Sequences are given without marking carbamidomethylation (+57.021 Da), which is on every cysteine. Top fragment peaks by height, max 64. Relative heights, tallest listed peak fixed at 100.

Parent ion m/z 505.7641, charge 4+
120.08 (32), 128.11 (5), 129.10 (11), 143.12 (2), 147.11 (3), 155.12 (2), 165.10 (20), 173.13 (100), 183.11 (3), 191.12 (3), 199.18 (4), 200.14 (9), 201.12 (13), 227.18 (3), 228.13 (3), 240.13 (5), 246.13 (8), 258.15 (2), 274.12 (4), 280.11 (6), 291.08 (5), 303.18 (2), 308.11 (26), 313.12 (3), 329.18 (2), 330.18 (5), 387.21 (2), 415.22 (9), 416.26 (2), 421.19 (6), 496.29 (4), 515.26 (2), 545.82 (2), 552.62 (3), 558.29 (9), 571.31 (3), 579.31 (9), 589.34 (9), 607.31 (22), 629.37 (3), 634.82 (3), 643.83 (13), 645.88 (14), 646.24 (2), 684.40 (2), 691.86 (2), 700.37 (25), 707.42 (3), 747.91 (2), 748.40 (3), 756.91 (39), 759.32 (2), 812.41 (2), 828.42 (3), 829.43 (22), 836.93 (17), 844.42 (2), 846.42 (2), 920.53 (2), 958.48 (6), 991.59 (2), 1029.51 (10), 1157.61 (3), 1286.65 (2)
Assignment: SIFCIIEKAEPERWNK (confident, 99%)
Precursor error: +1.2 ppm
Bonds covered: 10 of 15
Fragment matches: 147.11 (y(1)), 829.43 (y(6)), 415.22 (y(6)²⁺), 958.48 (y(7)), 1029.51 (y(8)), 515.26 (y(8)²⁺), 1157.61 (y(9)), 579.31 (y(9)²⁺), 1286.65 (y(10)), 643.83 (y(10)²⁺), 700.37 (y(11)²⁺), 756.91 (y(12)²⁺), 836.93 (y(13)²⁺), 558.29 (y(13)³⁺), 607.31 (y(14)³⁺), 201.12 (b(2)), 129.10 (y(1)-H2O), 812.41 (y(6)-NH3), 634.82 (y(10)-H2O²⁺), 691.86 (y(11)-NH3²⁺), 747.91 (y(12)-H2O²⁺), 748.40 (y(12)-NH3²⁺), 828.42 (y(13)-NH3²⁺), 183.11 (b(2)-H2O), 330.18 (b(3)-H2O), 173.13 (a(2)), 199.18 (internal-II-CO), 200.14 (internal-KA), 227.18 (internal-II), 240.13 (internal-EK-H2O), 246.13 (internal-CI-CO), 258.15 (internal-EK), 274.12 (internal-CI), 280.11 (internal-FC-CO), 308.11 (internal-FC), 329.18 (internal-EKA), 387.21 (internal-CII), 421.19 (internal-IFC), 120.08 (imm. F)

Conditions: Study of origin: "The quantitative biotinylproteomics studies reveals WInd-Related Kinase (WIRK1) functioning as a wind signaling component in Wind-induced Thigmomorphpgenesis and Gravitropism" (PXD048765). The biological source of the sample is Arabidopsis thaliana. Experimental condition: material: aerial parts; treatment: wind 4 m/s for 5 min; genotype: MKK2-TurboID transgenic. Spectra were acquired on Orbitrap Fusion Lumos.